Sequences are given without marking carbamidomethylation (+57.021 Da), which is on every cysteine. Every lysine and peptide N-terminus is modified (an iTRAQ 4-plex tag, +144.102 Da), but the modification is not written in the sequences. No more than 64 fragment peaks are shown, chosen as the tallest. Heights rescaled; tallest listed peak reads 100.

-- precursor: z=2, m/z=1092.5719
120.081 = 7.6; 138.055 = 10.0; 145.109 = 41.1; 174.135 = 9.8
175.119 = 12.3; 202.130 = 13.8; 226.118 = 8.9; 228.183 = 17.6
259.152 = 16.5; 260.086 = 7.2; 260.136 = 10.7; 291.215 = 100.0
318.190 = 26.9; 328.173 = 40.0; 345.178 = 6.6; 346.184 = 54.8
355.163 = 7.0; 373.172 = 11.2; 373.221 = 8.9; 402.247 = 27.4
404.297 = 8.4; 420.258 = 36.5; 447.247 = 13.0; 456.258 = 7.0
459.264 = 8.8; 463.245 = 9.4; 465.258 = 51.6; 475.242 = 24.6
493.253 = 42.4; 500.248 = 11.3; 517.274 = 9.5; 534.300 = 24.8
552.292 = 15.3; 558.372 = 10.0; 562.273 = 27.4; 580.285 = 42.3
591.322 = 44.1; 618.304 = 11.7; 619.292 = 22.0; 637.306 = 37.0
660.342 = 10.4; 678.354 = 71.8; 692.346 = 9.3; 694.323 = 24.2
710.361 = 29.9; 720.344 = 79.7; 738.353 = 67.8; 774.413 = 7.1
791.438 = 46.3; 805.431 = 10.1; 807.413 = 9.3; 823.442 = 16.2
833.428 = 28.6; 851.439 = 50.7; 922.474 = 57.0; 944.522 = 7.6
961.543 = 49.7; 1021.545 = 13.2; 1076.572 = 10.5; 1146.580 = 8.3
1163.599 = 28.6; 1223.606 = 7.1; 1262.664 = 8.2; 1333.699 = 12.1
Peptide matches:
* GGSFSGTLAVSDGLLSGNEK: near certain, 99%
Modified residues: only the fixed ones; Monoisotopic mass: 2183.1314 Da; Error: -1.0 ppm; Matched intensity: 86%; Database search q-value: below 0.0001; Species: Mus musculus; Neutral mass: 2183.129 Da; Order taken from the database: G13-L14
Annotation: 120.081: Imm-F, 145.109: cleaved tag, 174.135: a1, 202.130: b1, 259.152: b2, 260.086: int(SDG), 291.215: y1, 318.190: a3, 328.173: b3-H2O, 346.184: b3, 373.172: int(AVSD), 402.247: y2-H2O, 420.258: y2, 465.258: a4, 475.242: b4-H2O, 493.253: b4, 517.274: y3-NH3, 534.300: y3, 552.292: a5, 562.273: b5-H2O, 580.285: b5, 591.322: y4, 619.292: b6-H2O, 637.306: b6, 660.342: y5-H2O, 678.354: y5, 710.361: a7, 720.344: b7-H2O, 738.353: b7, 791.438: y6, 823.442: a8, 833.428: b8-H2O, 851.439: b8, 922.474: b9, 944.522: y8-NH3, 961.543: y8, 1021.545: b10, 1076.572: y9, 1146.580: y10-NH3, 1163.599: y10, 1223.606: b12, 1262.664: y11, 1333.699: y12

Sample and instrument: Organism: Mus musculus. Recorded for this sample: material: sperm; itraq mix: Cmtm4 knockout and wild type. Proteolytic enzyme: trypsin. For these measurements the instrument was Q Exactive.